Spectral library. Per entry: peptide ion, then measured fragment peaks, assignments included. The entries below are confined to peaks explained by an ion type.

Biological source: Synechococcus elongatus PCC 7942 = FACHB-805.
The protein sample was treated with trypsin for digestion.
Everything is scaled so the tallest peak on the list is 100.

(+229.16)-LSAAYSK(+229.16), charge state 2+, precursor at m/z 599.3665
(230.170 100) whole tag
(343.254 15) b1
(315.260 11) a1
(855.478 10) y6
(136.076 8) immonium Y
(572.361 7) b4
(376.276 7) y1
(463.308 7) y2
(501.324 5) b3
(430.287 5) b2
(697.409 5) y4
(735.425 4) b5
(626.371 4) y3
(768.445 3) y5
ID confidence: 99%

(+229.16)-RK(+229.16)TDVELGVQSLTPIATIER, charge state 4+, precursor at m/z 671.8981
(799.468 100) y7
(679.414 85) b8²⁺
(728.949 46) b9²⁺
(836.500 46) b11²⁺
(589.331 44) y5
(792.978 40) b10²⁺
(827.488 37) b11-H2O²⁺
(183.149 30) internal PI-CO
(230.170 28) whole tag
(480.306 28) b4²⁺
(175.119 23) y1
(900.515 23) y8
(702.414 20) y6
(453.279 19) b8³⁺
(594.361 18) b6²⁺
(528.988 14) b10³⁺
(400.238 13) y7²⁺
(211.144 13) internal PI
(606.341 12) y11-NH3²⁺
(518.294 11) y4
(486.302 8) b9³⁺
ID confidence: 99%

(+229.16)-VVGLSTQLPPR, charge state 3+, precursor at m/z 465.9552
(230.170 100) whole tag
(369.225 76) y3
(485.329 73) b3
(175.119 61) y1
(482.309 31) y4
(598.413 25) b4
(305.685 20) y5²⁺
(428.306 18) b2
(158.093 18) y1-NH3
(329.238 18) b1
(301.243 16) a1
(352.197 16) y3-NH3
(667.433 15) b5-H2O
ID confidence: 99%